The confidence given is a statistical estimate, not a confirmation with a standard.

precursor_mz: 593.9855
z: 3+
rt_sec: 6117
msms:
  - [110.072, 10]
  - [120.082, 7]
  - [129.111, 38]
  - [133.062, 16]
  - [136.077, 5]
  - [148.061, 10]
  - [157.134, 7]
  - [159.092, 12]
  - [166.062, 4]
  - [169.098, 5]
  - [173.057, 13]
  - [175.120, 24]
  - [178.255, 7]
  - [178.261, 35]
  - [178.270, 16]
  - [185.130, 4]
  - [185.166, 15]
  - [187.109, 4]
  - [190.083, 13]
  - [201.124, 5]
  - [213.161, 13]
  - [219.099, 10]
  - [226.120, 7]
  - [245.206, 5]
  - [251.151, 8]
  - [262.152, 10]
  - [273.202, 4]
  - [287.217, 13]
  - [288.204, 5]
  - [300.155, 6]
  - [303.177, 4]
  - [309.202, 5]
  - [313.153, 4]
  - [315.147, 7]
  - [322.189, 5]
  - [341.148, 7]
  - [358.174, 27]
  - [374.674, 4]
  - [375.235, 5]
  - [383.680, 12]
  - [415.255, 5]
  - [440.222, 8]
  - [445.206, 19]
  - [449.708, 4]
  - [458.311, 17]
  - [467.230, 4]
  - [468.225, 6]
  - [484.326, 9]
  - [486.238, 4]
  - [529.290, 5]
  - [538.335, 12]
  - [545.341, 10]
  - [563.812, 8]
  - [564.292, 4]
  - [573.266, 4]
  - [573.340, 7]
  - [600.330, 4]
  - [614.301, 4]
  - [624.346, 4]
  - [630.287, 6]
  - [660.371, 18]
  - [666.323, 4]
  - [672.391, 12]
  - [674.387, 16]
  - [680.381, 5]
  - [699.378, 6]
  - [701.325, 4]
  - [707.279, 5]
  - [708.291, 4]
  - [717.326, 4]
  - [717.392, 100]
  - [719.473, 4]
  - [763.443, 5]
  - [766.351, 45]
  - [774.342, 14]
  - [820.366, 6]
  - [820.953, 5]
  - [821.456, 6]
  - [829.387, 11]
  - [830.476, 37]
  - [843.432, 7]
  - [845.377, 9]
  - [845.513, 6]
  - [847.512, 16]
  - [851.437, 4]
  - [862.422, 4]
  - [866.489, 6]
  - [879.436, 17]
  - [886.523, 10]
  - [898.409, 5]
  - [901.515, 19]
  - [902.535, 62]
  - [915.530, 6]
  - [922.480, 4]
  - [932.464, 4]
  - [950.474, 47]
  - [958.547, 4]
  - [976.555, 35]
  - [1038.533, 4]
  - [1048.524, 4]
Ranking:
#1 LHAAGNSDLAIGSDGLIR [very strong]
Molecular formula: C75H126N24O26
Calculated monoisotopic mass: 1778.9275 Da
Protein match: ATP-dependent DNA helicase protein (mgpS, Q2K320)
Position in protein: 543-560
Species: Rhizobium etli
Fragment matches: 110.072 imm. H, 175.120 y1+, 251.151 b2+, 288.204 y2+, 322.189 b3+, 374.674 b8-H2O++, 383.680 b8++, 440.222 b9++, 458.311 y4+, 467.230 b10-NH3++, 564.292 b6+, 573.340 y5+, 660.371 y6+, 699.378 y7-H2O+, 717.392 y7+, 766.351 b8+, 830.476 y8+, 851.437 a9+, 879.436 b9+, 901.515 y9+, 922.480 a10+, 932.464 b10-H2O+, 950.474 b10+
Another precursor seems to contribute: EGIWQQSPAGN, charge 2, m/z 593.78; its peaks: 133.062 y1+, 190.083 y2+, 300.155 b3+, 358.174 y4+, 445.206 y5+, 486.238 b4+, 573.266 y6+, 701.325 y7+, 829.387 b7+

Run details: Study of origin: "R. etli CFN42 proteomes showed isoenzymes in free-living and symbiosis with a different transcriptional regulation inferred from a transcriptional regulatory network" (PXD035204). Sample source (organism): Rhizobium etli CFN 42. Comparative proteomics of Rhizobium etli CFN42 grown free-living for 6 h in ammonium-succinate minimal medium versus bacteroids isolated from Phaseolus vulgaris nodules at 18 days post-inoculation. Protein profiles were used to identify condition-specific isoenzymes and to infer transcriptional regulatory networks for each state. Conditions of this sample: strain: CFN42; material: bacteroids from root nodules; setting: symbiosis with Phaseolus vulgaris; time: 18 days post-inoculation. The sample was digested using trypsin. Instrument = LTQ; fragmentation = HCD.